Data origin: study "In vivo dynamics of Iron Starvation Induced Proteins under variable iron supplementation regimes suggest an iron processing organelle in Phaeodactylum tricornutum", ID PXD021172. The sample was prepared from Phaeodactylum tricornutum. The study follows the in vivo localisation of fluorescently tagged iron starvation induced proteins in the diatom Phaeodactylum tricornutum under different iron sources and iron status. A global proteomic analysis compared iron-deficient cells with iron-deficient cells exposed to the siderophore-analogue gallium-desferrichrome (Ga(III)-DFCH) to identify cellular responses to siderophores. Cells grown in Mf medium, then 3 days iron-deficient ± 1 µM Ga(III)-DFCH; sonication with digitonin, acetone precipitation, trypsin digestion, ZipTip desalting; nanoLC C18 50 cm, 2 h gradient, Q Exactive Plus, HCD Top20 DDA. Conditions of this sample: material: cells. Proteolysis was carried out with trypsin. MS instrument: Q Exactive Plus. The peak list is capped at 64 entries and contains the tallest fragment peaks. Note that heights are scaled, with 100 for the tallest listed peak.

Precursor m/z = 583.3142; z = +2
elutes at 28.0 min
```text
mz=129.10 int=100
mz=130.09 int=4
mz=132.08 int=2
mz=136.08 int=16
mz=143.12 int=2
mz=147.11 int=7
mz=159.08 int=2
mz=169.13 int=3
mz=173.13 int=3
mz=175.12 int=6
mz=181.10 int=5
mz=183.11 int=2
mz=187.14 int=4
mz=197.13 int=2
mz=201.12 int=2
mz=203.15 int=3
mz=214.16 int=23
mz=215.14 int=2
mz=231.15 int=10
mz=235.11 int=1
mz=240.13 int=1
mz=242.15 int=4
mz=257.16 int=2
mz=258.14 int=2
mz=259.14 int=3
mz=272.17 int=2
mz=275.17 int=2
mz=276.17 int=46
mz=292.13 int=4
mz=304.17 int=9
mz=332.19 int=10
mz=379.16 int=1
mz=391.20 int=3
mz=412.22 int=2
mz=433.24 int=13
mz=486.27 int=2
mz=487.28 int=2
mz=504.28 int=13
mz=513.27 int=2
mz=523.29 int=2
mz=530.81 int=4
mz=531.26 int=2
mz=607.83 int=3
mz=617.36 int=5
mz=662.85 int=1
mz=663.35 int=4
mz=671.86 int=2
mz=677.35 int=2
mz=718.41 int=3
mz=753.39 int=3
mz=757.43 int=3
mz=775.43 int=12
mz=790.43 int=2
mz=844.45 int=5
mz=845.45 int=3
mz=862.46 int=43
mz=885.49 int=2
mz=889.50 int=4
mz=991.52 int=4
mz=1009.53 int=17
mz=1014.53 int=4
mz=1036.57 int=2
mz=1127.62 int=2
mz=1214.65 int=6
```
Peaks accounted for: 147.11 y1, 275.17 y2, 332.19 y3, 433.24 y4, 504.28 y5, 617.36 y6, 718.41 y7, 775.43 y8, 862.46 y9, 1009.53 y10, 304.17 b2, 391.20 b3, 130.09 y1-17, 257.16 y2-18, 258.14 y2-17, 486.27 y5-18, 757.43 y8-18, 844.45 y9-18, 991.52 y10-18, 129.10 a1, 276.17 a2, 159.08 GT internal, 187.14 TI-28 internal, 197.13 TI-18 internal, 215.14 TI internal, 235.11 FS internal, 292.13 FSG internal
Leading candidate: [Carbamidomethyl]-VFSGTIATGQK
Probability correct: 0.85
Calculated mass: 1164.6139 Da
Error: -0.0 ppm
Share of listed intensity explained: 69%
From protein: Tr-type G domain-containing protein (PTTT1_LOCUS10886, A0A8J9X1A3)
Position in protein: 307-317
Taxon: Phaeodactylum tricornutum
Measured neutral mass: 1164.614 Da